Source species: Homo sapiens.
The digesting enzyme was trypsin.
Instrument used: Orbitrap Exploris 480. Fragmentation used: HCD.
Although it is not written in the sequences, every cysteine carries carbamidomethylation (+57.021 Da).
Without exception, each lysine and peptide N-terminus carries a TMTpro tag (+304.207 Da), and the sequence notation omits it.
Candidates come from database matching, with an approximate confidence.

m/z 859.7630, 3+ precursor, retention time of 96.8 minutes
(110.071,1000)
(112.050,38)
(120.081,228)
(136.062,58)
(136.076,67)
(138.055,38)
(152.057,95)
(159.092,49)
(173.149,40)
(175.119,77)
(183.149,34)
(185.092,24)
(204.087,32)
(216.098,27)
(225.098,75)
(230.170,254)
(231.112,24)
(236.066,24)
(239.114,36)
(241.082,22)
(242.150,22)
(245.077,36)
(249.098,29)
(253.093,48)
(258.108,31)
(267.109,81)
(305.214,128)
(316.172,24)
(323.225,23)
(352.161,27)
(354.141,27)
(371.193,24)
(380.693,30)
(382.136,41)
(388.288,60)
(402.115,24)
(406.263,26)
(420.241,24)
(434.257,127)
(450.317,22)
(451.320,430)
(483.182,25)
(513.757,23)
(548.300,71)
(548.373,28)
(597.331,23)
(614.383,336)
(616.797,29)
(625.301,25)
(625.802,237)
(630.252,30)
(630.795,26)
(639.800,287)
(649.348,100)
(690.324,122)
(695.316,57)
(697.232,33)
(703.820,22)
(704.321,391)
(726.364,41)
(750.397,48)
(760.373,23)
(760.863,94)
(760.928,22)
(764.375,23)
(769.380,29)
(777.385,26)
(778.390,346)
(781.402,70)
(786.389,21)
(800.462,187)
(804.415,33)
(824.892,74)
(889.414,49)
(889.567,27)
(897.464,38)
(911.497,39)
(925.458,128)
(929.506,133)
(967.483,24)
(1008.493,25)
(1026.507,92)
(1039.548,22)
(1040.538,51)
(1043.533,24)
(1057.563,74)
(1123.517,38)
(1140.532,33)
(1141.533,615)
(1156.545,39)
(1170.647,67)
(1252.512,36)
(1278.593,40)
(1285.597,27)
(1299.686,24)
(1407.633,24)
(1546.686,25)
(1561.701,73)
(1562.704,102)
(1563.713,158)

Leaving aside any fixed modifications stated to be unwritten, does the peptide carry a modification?
No, there is none to report.

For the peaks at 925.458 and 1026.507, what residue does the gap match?
Observed difference: 101.049. Matching residue: threonine (T). Residue mass: 101.048.

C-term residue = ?
Lysine [K].

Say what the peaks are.
110.071 = Imm-H; 120.081 = Imm-F; 136.076 = Imm-Y; 159.092 = Imm-W; 216.098 = int. NT; 225.098 = int. DH-CO; 239.114 = int. HE-CO; 242.150 = int. LQ; 249.098 = int. HE-H2O; 253.093 = int. DH; 258.108 = int. QE; 267.109 = int. HE; 305.214 = cleaved tag; 354.141 = int. TDH; 371.193 = int. ELQ; 382.136 = int. DHE; 406.263 = a1; 434.257 = b1; 451.320 = y1; 483.182 = int. TDHE; 548.300 = b2; 614.383 = y2; 630.795 = b8-H2O^2; 639.800 = b8^2; 649.348 = b3; 695.316 = b9-H2O^2; 704.321 = b9^2; 750.397 = a4; 760.373 = b4-H2O; 760.863 = b10^2; 778.390 = b4; 800.462 = y3; 824.892 = b11^2; 889.414 = b12^2; 897.464 = a5; 911.497 = y4-H2O; 925.458 = b5; 929.506 = y4; 1008.493 = b6-H2O; 1026.507 = b6; 1039.548 = y5-H2O; 1040.538 = y5-NH3; 1057.563 = y5; 1123.517 = b7-H2O; 1141.533 = b7; 1170.647 = y6; 1278.593 = b8; 1299.686 = y7; 1407.633 = b9

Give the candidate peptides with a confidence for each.
* ENTEFTDHELQEWYK | 99%

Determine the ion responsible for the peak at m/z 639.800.
The peak at m/z 639.800 is b8^2: the first 8 residues (ENTEFTDH), charge 2+.

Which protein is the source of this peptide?
Hippocalcin-like protein 1 (HPCAL1, P37235), residues 18 to 32.